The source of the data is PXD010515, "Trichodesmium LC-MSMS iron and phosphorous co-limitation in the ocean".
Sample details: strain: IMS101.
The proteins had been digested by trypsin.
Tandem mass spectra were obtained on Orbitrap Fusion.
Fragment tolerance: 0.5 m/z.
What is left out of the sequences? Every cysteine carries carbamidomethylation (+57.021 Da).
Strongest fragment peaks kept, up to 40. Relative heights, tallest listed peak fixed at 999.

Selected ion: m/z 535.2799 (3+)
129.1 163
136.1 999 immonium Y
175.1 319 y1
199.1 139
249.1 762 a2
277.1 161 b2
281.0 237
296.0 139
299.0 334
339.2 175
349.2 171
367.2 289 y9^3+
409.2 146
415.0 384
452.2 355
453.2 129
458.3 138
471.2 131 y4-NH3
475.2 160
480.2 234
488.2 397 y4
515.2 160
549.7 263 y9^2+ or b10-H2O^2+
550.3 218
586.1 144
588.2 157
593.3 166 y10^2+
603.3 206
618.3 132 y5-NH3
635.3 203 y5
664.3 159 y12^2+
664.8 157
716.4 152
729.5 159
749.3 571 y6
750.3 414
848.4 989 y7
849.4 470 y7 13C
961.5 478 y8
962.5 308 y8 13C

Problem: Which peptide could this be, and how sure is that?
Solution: YIAASHLVNFPSER
Posterior probability: 99%

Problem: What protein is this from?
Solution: PBS lyase HEAT-like repeat (Tery_0990, Q117F4), residues 35 to 48.